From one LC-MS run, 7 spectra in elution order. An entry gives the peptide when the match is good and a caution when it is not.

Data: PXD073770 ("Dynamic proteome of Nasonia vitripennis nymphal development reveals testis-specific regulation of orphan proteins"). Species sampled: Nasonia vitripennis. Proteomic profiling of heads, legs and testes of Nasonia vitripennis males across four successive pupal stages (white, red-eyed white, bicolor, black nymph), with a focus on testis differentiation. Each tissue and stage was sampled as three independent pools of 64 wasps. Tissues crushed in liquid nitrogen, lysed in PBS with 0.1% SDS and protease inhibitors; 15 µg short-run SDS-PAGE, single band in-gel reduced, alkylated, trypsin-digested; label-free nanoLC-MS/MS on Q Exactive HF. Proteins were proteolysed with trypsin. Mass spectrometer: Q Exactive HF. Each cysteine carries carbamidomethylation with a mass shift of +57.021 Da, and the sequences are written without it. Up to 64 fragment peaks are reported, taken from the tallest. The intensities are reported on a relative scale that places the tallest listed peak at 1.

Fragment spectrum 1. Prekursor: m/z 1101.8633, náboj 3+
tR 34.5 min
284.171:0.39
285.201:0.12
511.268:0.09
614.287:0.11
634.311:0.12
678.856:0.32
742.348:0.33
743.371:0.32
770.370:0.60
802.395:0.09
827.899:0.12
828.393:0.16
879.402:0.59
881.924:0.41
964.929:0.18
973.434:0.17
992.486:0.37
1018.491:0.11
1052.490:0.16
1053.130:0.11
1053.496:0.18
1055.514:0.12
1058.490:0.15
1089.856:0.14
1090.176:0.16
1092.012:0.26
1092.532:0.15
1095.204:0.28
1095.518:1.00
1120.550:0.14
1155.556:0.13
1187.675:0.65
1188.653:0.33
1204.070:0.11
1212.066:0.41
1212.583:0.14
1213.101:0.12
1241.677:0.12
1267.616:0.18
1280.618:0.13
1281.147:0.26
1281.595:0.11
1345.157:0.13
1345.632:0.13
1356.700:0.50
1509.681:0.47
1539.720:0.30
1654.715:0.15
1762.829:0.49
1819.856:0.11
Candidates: {"KRPIGGQYQNVDQYDGSQFQLHQNSEHK picked at isotope +2": "fairly confident, 90%"}
Interpreted peaks: 284.17 [y2], 285.20 [b2], 614.29 [y5], 634.31 [y10++], 678.86 [b12++], 742.35 [y6], 770.37 [y13++], 879.40 [y7], 881.92 [b15++], 964.93 [y16-NH3++], 973.43 [y16++], 992.49 [y8], 1058.49 [y27+++], 1095.20 [prec-H2O+++], 1095.52 [prec-NH3+++], 1120.55 [y9], 1155.56 [b20++], 1212.07 [b21++], 1241.68 [b11], 1267.62 [y10], 1280.62 [b22++], 1356.70 [b12], 1509.68 [b26++], 1539.72 [y13], 1762.83 [b15], 1819.86 [b16]

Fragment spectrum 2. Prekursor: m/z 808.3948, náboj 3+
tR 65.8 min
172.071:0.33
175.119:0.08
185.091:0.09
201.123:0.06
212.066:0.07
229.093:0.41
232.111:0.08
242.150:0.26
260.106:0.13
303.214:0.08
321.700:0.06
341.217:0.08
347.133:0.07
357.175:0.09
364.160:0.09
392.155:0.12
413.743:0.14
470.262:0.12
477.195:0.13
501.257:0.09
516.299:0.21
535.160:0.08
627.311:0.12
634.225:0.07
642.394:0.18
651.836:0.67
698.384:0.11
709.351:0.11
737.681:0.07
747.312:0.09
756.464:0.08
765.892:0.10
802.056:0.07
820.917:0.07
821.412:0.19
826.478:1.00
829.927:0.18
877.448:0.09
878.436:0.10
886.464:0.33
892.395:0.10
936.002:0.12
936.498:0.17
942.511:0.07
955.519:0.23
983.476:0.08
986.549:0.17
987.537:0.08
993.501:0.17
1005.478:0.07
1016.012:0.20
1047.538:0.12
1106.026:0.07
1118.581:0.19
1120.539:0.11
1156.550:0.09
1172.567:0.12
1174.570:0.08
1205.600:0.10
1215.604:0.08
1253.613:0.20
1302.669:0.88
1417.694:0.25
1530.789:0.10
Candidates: {"NGGYCVLQIDPSYEPSPIERK picked at isotope +1": "confident, 99%"}
Interpreted peaks: 172.07 [b2], 185.09 [internal-PS], 212.07 [b3-NH3], 229.09 [b3], 232.11 [internal-CV-CO], 242.15 [internal-LQ], 260.11 [internal-CV], 303.21 [y2], 321.70 [y5++], 341.22 [internal-VLQ], 357.18 [internal-QID], 364.16 [a4], 392.16 [b4], 413.74 [y7++], 470.26 [internal-LQID], 477.20 [internal-PSYE], 535.16 [b5-NH3], 634.23 [b6-NH3], 642.39 [y5], 651.84 [y11++], 709.35 [y12++], 747.31 [b7-NH3], 765.89 [y13++], 802.06 [prec-H2O+++], 820.92 [y14-H2O++], 821.41 [y14-NH3++], 826.48 [y7], 829.93 [y14++], 886.46 [y15++], 892.40 [b8], 936.00 [y16++], 936.50 [y16++ isotope], 955.52 [y8], 1005.48 [b9], 1016.01 [y17++], 1118.58 [y9], 1302.67 [y11], 1417.69 [y12], 1530.79 [y13]

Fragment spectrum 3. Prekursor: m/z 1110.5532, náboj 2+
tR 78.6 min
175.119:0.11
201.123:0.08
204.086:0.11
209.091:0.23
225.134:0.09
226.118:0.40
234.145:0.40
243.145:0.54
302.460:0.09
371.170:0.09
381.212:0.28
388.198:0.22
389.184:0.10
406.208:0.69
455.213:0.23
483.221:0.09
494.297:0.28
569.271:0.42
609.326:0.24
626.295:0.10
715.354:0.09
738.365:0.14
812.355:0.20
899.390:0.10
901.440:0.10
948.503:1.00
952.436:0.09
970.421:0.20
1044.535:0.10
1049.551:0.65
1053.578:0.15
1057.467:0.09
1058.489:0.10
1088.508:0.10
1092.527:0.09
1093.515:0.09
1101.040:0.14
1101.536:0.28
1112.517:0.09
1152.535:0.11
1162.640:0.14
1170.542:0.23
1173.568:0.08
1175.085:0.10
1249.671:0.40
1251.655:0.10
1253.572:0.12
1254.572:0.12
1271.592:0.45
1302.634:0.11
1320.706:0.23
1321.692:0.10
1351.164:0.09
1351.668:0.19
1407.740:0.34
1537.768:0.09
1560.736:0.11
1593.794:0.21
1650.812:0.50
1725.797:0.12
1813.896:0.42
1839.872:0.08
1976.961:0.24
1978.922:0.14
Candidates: {"NKYYGGESASITPLEDLFSK picked at isotope +1": "confident, 99%"}
Interpreted peaks: 201.12 [internal-SI], 225.13 [b2-H2O], 226.12 [b2-NH3], 234.15 [y2], 243.15 [b2], 381.21 [y3], 388.20 [b3-H2O], 389.18 [b3-NH3], 406.21 [b3], 455.21 [internal-PLED], 494.30 [y4], 569.27 [b4], 609.33 [y5], 626.30 [b5], 738.37 [y6], 812.36 [b7], 899.39 [b8], 948.50 [y8], 970.42 [b9], 1049.55 [y9], 1057.47 [b10], 1101.04 [prec-H2O++], 1101.54 [prec-NH3++], 1152.54 [b11-H2O], 1162.64 [y10], 1170.54 [b11], 1249.67 [y11], 1253.57 [b12-H2O], 1254.57 [b12-NH3], 1271.59 [b12], 1320.71 [y12], 1407.74 [y13], 1593.79 [y15], 1650.81 [y16], 1725.80 [b16], 1813.90 [y17], 1976.96 [y18]

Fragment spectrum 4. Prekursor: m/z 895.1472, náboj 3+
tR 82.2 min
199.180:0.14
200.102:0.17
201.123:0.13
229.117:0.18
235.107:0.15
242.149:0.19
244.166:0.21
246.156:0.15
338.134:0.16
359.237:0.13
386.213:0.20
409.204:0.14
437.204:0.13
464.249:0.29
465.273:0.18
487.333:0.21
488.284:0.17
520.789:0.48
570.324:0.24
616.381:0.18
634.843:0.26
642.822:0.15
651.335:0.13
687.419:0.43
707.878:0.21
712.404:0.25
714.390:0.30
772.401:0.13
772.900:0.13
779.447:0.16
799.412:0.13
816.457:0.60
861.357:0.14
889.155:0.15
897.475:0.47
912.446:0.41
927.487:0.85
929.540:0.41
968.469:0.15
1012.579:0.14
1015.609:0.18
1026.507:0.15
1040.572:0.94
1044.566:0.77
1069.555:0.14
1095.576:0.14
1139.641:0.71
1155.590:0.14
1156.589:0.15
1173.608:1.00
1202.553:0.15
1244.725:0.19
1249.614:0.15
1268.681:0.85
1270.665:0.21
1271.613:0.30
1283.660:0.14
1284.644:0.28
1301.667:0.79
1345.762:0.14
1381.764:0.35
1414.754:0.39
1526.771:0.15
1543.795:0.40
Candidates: {"ALRELESQLVELQEDLEAEKIAR picked at isotope +1": "confident, 99%"}
Interpreted peaks: 201.12 [internal-VE-CO], 229.12 [internal-VE], 242.15 [internal-QL], 246.16 [y2], 359.24 [y3], 464.25 [b8++], 465.27 [y8++], 487.33 [y4], 520.79 [b9++], 570.32 [b10++], 616.38 [y5], 634.84 [b11++], 642.82 [y11-NH3++], 651.34 [y11++], 687.42 [y6], 707.88 [y12++], 712.40 [b6], 772.40 [y13++], 772.90 [y13++ isotope], 816.46 [y7], 927.49 [b8], 929.54 [y8], 1012.58 [a9], 1040.57 [b9], 1044.57 [y9], 1139.64 [b10], 1155.59 [y10-H2O], 1156.59 [y10-NH3], 1173.61 [y10], 1268.68 [b11], 1283.66 [y11-H2O], 1284.64 [y11-NH3], 1301.67 [y11], 1381.76 [b12], 1414.75 [y12], 1526.77 [y13-NH3], 1543.80 [y13]

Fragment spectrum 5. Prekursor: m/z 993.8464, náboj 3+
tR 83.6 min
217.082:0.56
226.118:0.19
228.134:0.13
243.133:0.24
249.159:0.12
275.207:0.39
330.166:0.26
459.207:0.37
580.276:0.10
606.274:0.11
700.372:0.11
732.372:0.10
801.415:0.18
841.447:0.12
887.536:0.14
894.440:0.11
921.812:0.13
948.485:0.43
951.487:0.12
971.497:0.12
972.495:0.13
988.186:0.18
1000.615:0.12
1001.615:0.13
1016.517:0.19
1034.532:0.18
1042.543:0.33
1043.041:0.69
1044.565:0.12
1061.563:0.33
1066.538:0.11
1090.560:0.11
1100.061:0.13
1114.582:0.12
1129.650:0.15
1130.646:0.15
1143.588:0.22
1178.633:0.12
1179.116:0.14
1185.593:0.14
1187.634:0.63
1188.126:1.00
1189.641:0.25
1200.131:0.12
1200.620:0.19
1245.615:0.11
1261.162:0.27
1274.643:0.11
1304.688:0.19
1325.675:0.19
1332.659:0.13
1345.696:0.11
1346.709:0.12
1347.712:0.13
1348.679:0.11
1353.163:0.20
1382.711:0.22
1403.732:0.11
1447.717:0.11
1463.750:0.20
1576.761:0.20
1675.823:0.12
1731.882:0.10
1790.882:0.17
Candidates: {"LATFM[Oxidation]ISNPQQ[Deamidated]TEEELEIDLKAEIAK picked at isotope +1": "doubtful, 30%", "LATFM[Oxidation]ISNPQ[Deamidated]QTEEELEIDLKAEIAK picked at isotope +1": "doubtful, 30%", "LATFM[Oxidation]ISNPQQTEEELEIDLKAEIAK picked at isotope +2": "doubtful, 10%", "LATFM[Oxidation]ISN[Deamidated]PQQTEEELEIDLKAEIAK picked at isotope +1": "doubtful, 5%", "something unlisted": "doubtful, 25%"}
Interpreted peaks (best match): 580.28 [b5], 887.54 [y8], 894.44 [b8], 1000.62 [y9], 1001.62 [y9 isotope], 1034.53 [y18-NH3++], 1043.04 [y18++], 1100.06 [y19++], 1129.65 [y10], 1130.65 [y10 isotope], 1143.59 [y20++], 1200.13 [y21++]

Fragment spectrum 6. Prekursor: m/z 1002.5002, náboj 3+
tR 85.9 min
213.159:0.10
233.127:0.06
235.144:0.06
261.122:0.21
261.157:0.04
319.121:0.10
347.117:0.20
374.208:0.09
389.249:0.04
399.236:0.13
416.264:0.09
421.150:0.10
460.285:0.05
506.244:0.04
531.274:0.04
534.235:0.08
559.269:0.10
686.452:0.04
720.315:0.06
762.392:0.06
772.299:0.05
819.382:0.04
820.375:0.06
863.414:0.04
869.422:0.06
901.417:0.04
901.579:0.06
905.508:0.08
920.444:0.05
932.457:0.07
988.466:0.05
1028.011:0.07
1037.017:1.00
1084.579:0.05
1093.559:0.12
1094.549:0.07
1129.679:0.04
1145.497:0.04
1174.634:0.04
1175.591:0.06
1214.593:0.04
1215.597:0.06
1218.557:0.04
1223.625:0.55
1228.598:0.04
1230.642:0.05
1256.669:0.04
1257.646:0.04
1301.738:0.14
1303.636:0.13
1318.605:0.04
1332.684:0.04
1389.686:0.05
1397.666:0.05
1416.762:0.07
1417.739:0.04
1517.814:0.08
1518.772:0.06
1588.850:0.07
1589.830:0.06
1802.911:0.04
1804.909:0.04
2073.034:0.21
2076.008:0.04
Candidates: {"VIWCPYIPEEEATDGDEVSKLLALTR picked at isotope +1": "confident, 99%"}
Interpreted peaks: 213.16 [b2], 233.13 [internal-PY-CO], 261.12 [internal-PY], 319.12 [internal-WC-CO], 347.12 [internal-WC], 374.21 [internal-PYI], 389.25 [y3], 399.24 [b3], 421.15 [internal-CPY], 460.29 [y4], 531.27 [a4], 534.24 [internal-CPYI], 559.27 [b4], 686.45 [y6], 819.38 [b6], 869.42 [y23+++], 901.58 [y8], 932.46 [b7], 1028.01 [y19-H2O++], 1037.02 [y19++], 1093.56 [y20++], 1129.68 [y10], 1223.63 [y22++], 1301.74 [y12], 1303.64 [y23++], 1416.76 [y13], 1517.81 [y14], 1588.85 [y15], 2073.03 [y19]

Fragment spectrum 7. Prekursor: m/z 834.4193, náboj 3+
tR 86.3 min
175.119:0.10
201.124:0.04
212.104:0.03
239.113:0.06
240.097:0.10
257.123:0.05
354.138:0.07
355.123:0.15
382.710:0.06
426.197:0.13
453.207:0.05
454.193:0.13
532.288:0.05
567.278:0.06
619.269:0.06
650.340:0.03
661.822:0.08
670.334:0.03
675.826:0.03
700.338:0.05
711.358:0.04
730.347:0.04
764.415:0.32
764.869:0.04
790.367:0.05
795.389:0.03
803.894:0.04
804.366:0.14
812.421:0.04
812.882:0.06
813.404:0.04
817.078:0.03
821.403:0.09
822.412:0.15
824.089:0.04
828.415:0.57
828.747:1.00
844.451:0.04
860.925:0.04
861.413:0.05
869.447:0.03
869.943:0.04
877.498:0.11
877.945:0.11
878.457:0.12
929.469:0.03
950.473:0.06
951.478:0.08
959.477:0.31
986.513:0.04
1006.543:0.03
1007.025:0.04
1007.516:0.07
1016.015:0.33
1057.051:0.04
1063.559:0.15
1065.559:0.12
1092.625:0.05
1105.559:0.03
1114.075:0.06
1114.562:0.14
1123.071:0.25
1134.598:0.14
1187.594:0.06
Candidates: {"QQDVIYLLENIAGELPNQHLR with a calcium ion in place of two protons (+37.947 Da) (unlocalised)": "fairly confident, 90%"}
Interpreted peaks: 175.12 [y1], 212.10 [internal-PN], 239.11 [b2-H2O], 240.10 [b2-NH3], 257.12 [b2], 354.14 [b3-H2O], 355.12 [b3-NH3], 382.71 [y6++], 453.21 [b4-H2O], 454.19 [b4-NH3], 532.29 [y9++], 567.28 [b5-NH3], 650.34 [y5-NH3], 730.35 [b6-NH3], 764.42 [y6], 764.87 [y13++], 812.88 [y14-NH3++], 821.40 [y14++], 828.42 [prec-H2O+++], 828.75 [prec-NH3+++], 877.50 [y7], 877.95 [y15++], 950.47 [y16-H2O++], 959.48 [y16++], 1006.54 [y8], 1007.52 [y17-NH3++], 1016.02 [y17++], 1057.05 [y18-NH3++], 1063.56 [y9], 1065.56 [y18++], 1114.56 [y19-NH3++], 1123.07 [y19++], 1134.60 [y10]